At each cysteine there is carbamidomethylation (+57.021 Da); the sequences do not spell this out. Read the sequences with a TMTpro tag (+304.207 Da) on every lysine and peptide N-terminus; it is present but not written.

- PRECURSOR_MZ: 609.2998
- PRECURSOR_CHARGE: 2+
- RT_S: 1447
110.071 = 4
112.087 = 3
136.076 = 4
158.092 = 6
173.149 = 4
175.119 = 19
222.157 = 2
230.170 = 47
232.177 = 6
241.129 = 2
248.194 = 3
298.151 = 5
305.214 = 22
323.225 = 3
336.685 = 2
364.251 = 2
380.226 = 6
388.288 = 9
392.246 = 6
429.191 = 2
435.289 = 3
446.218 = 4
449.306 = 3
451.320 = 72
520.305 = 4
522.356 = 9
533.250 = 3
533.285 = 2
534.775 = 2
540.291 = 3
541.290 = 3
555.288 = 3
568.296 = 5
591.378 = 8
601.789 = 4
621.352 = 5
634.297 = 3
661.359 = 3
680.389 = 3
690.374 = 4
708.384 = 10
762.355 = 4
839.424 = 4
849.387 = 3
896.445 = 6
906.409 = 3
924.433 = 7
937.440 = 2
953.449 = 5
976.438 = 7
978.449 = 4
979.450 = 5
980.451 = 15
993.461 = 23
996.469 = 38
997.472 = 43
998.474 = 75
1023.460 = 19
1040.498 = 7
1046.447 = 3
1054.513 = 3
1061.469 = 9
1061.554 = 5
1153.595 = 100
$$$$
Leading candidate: SQTSMGM[Oxidation]R
Confidence in the match: highly likely
PTMs: oxidation on M7 | Calculated mass: 1216.5865 Da | Error: -1.2 ppm | Intensity explained: 15% | Bond coverage: 7 of 7 | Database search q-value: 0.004 | Protein: Calcium uptake protein 1, mitochondrial (Micu1, Q8VCX5) | Location: 254-261 | Protein's organism: Mus musculus | Neutral mass: 1216.585 Da | Order not fixed by the main ion series: none
Annotated peaks: imm R-NH3 (112.087); y1-NH3 (158.092); y1 (175.119); whole tag (305.214); a1 (364.251); b1 (392.246); y4-CH4SO (446.218); b2 (520.305); y5-CH4SO (533.250); b3 (621.352); y6-CH4SO (634.297); a4 (680.389); b4-H2O (690.374); b4 (708.384); y7-CH4SO (762.355); b5 (839.424); b6 (896.445)

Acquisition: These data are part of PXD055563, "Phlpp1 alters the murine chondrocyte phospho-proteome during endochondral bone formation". The origin of the sample is Mus musculus. For digestion, trypsin was used. MS/MS acquired on Orbitrap Fusion Lumos.